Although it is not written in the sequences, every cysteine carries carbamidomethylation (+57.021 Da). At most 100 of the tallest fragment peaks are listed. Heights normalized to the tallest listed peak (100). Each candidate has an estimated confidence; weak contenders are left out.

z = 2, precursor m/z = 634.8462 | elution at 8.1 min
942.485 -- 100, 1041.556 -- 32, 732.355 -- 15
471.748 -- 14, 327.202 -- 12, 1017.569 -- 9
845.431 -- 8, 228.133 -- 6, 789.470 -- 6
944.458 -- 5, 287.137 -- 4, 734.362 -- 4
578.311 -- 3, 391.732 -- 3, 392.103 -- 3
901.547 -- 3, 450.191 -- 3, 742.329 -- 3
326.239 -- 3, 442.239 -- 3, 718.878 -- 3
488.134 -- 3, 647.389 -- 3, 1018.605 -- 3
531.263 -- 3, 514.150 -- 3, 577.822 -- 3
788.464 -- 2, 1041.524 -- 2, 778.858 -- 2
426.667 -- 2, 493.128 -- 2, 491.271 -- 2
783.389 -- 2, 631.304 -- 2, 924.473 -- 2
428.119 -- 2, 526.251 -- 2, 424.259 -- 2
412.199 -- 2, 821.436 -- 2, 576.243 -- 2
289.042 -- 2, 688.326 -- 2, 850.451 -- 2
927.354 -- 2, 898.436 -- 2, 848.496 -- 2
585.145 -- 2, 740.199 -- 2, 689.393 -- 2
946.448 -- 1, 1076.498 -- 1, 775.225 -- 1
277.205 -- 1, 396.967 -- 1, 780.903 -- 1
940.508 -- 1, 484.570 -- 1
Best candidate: VQVPITTEPER [99%]
Mods: none | Molecular formula: C55H93N15O19 | Theoretical neutral mass: 1267.6772 Da | Matched intensity: 63% | Backbone bonds with an ion: 5 of 10 | Protein match: Testis expressed gene 16 (Tex16, F6Z198) | Protein positions: 46-56 | Residues the ladder does not order: V1-Q2, T7-R11
What each peak is:
ion	m/z
y5+	631.304
y6+	732.355
y7+	845.431
y8+	942.485
y8++	471.748
y9+	1041.556
b2+	228.133
b3+	327.202
b4+	424.259
y2-NH3+	287.137
y8-H2O+	924.473
b8-H2O+	850.451

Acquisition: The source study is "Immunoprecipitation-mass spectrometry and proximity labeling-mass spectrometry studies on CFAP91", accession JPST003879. Sample from Mus musculus. Recorded for this sample: method: nanoLC-MS/MS, timsTOF Pro. Proteins were cut into peptides with trypsin.